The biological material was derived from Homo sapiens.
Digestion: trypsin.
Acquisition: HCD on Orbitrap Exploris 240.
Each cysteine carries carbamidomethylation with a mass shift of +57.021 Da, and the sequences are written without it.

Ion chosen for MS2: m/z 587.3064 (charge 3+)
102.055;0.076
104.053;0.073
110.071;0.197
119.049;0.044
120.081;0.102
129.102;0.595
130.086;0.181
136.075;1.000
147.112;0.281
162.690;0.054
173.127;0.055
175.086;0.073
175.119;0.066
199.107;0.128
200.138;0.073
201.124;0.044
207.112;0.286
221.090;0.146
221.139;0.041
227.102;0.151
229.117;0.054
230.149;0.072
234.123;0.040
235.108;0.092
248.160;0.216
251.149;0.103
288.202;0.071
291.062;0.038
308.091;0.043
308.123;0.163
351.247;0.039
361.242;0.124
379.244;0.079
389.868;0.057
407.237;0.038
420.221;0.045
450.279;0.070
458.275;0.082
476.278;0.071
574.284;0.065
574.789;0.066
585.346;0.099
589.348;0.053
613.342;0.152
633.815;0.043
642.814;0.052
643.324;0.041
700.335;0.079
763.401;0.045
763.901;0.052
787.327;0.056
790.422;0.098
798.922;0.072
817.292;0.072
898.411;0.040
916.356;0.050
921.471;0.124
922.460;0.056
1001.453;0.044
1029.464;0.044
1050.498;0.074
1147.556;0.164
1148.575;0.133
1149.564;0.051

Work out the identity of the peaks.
{"y1": 147.112, "y2": 248.160, "y3": 361.242, "y5": 589.348, "y7": 790.422, "y8": 921.471, "y9": 1050.498, "y10": 1147.556, "y10++": 574.284, "y13++": 763.401, "y14++": 798.922, "b2": 235.108, "b4": 476.278, "b5": 613.342, "b7++": 420.221, "b11++": 642.814, "b12++": 700.335, "y1-H2O": 129.102, "y1-NH3": 130.086, "y2-H2O": 230.149, "b4-H2O": 458.275, "b11-H2O++": 633.815, "a2": 207.112, "a5": 585.346, "PE-CO internal": 199.107, "AK internal": 200.138, "LD-CO internal": 201.124, "PE internal": 227.102, "LD internal": 229.117, "LH internal": 251.149, "KLH internal": 379.244, "AKLH internal": 450.279, "imm(E)": 102.055, "imm(M)": 104.053, "imm(H)": 110.071, "imm(Y)": 136.075, "y10++ isotope": 574.789, "y13++ isotope": 763.901}

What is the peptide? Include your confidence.
  YAKLHPEMSNLDLTK: 99%

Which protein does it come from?
Nucleolar transcription factor 1 (UBTF, P17480), residues 130 to 144.

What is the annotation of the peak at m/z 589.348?
That's y5 at m/z 589.348, in other words the last 5 residues (LDLTK), charge 1+.

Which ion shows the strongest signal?
The ion at m/z 136.075 is imm(Y), corresponding to the immonium ion of tyrosine.